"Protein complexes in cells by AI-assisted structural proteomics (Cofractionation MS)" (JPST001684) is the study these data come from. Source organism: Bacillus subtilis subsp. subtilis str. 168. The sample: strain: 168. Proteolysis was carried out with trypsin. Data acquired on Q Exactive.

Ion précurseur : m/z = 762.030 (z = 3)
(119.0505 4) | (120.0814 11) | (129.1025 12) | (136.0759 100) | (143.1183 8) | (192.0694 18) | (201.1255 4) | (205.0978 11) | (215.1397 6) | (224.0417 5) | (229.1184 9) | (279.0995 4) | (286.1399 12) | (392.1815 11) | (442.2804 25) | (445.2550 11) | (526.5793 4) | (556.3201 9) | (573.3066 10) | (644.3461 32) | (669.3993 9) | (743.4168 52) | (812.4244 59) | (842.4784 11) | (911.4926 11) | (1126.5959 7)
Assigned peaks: y4 (445.2550), y5 (573.3066), y6 (644.3461), y7 (743.4168), y8 (842.4784), b2 (229.1184), b3 (392.1815), a2 (201.1255), LT internal (215.1397), DY internal (279.0995), imm Y (136.0759)
Proposed sequence: IDYLTADEEDNYVVAQANAR[+14.0157] - 35%
Neutral mass: 2283.068 Da